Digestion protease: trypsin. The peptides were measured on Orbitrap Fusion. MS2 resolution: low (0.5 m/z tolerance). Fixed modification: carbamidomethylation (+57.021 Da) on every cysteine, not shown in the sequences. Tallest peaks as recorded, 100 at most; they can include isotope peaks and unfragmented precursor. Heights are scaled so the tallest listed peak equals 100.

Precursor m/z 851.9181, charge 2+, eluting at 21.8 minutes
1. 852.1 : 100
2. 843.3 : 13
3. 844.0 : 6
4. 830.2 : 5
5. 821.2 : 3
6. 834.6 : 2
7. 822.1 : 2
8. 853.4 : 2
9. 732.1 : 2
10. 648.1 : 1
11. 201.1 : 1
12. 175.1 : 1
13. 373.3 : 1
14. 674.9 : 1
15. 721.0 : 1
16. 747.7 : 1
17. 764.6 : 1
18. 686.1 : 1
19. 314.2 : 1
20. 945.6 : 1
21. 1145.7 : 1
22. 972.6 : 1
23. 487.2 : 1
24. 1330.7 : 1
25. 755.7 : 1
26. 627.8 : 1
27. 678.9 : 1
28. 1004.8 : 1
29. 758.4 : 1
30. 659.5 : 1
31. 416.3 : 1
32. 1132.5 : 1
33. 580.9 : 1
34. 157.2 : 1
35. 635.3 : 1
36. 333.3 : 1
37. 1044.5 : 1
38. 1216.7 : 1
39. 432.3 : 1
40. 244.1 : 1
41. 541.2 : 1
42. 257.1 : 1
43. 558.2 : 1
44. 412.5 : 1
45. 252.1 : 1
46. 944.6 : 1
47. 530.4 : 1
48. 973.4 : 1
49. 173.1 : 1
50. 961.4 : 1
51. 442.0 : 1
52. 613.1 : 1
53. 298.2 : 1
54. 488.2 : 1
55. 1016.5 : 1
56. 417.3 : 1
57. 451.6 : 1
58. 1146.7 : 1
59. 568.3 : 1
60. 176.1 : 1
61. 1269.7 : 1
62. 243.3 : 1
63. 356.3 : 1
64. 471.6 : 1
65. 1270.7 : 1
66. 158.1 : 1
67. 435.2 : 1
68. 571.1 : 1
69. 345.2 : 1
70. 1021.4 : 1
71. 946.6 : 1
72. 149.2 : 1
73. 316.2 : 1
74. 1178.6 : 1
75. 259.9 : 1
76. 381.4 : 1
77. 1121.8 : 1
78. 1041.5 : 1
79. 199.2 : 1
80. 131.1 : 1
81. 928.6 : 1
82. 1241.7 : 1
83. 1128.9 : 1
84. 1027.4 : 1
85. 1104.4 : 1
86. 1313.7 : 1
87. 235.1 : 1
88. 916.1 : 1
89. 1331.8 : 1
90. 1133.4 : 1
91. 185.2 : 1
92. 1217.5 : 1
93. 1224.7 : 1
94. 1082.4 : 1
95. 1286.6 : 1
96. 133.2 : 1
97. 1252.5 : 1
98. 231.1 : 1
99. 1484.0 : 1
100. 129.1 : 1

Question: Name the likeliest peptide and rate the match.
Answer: RSENATVTLCHTGTR, probability 99%

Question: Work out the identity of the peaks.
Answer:
ion	m/z
y1-18	157.2
y1	175.1
b2	244.1
y3	333.3
b3-17	356.3
b3	373.3
y4-18	416.3
a5	530.4
b6	659.5
b7	758.4
precursor-18^2	843.3
a9	944.6
y8	945.6
y8 isotope	946.6
b9	972.6
b9 isotope	973.4
b10	1132.5
b10 isotope	1133.4
y10	1145.7
y10 isotope	1146.7
y11	1216.7
y11 isotope	1217.5
b11	1269.7
b11 isotope	1270.7
y12	1330.7
y12 isotope	1331.8

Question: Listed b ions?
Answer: b2, b3, b6, b7, b9, b10 and b11.

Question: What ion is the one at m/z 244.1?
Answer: m/z 244.1 corresponds to b2, i.e. the first 2 residues (RS), charge 1+.